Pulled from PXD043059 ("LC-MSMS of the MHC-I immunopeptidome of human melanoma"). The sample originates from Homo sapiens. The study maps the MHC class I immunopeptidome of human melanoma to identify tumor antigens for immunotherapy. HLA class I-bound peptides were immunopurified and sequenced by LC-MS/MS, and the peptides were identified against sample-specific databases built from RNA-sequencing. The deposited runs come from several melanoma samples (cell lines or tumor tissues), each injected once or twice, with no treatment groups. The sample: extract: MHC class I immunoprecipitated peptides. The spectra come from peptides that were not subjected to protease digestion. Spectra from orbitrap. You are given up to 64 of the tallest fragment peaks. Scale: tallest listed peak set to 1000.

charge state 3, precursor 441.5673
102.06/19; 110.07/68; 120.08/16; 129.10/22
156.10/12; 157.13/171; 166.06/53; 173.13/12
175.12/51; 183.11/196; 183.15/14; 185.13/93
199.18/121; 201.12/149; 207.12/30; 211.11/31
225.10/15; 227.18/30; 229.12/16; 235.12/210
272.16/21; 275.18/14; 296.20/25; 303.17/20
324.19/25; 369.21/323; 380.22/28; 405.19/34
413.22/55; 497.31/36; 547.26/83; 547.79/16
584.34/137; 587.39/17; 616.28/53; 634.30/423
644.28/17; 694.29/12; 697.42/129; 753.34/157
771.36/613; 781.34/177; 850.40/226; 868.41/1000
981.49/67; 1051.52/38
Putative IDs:
1. EVIIPHSGWER, 0.99
Calculated monoisotopic mass: 1321.6779 Da
Intensity explained: 67%
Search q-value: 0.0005
Species: Homo sapiens
Order not fixed by the main ion series: E1-V2, G8-E10
Peak labels:
* 868.41 = y7
* 771.36 = y6
* 634.30 = y5
* 850.40 = y7-18
* 235.12 = PH internal
* 753.34 = y6-18
* 201.12 = a2
* 199.18 = II-28 internal
* 547.26 = y4
* 110.07 = Imm-H
* 981.49 = y8
* 616.28 = y5-18
* 175.12 = y1
* 211.11 = b2-18
* 227.18 = II internal
* 207.12 = PH-28 internal
* 324.19 = b3-18
* 102.06 = a1
* 229.12 = b2
* 547.79 = y9^2
* 225.10 = HS internal
* 694.29 = PHSGWE internal